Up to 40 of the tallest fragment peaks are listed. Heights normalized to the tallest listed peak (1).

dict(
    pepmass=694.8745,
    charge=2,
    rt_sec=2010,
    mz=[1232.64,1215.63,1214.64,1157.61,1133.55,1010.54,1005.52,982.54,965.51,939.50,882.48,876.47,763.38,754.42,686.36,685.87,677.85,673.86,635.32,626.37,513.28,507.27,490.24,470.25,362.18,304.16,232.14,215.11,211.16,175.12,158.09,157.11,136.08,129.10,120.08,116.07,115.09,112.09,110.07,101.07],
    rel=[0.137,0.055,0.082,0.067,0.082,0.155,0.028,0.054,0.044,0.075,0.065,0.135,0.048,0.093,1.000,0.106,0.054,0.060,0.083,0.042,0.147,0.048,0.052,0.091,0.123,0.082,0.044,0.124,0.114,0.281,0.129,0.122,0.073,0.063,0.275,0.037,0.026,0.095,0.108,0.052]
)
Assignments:
ion	m/z
y1 +R	175.12
y2 +G	232.14
y5 +GAF	507.27
y6 +Q	635.32
y7 +Q	763.38
y8 +L	876.47
y9 +E	1005.52
y10 +Q	1133.55
y11 +V	1232.64
b4	513.28
b5 +L	626.37
b6 +Q	754.42
b7 +Q	882.48
b8 +G	939.50
b8²⁺	470.25
b9 +A	1010.54
b10 +F	1157.61
b11 +G	1214.64
y1-H2O	157.11
y1-NH3	158.09
y2-NH3	215.11
y3-NH3	362.18
y5-NH3	490.24
y11-NH3	1215.63
a9	982.54
precursor-H2O²⁺	685.87
precursor-NH3²⁺	686.36
imm. Q	101.07
imm. R-NH3	112.09
imm. F	120.08
Hits: {"RVQELQQGAFGR": 0.99}
Modified residues: none
Calculated mass: 1387.7320 Da
Precursor error: +1.7 ppm
Share of listed intensity explained: 85%
Bond coverage: 11 of 11
From protein: ATP-dependent RNA helicase DDX54 (DDX54, Q8TDD1)
Organism: Homo sapiens
Neutral mass: 1387.734 Da

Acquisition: Taxon: Homo sapiens. Experimental condition: treatment: SP1 motif DNA; method: label-free; digestion: trypsin and LysC. Proteins were cut into peptides with trypsin. Note that fragmentation was by HCD.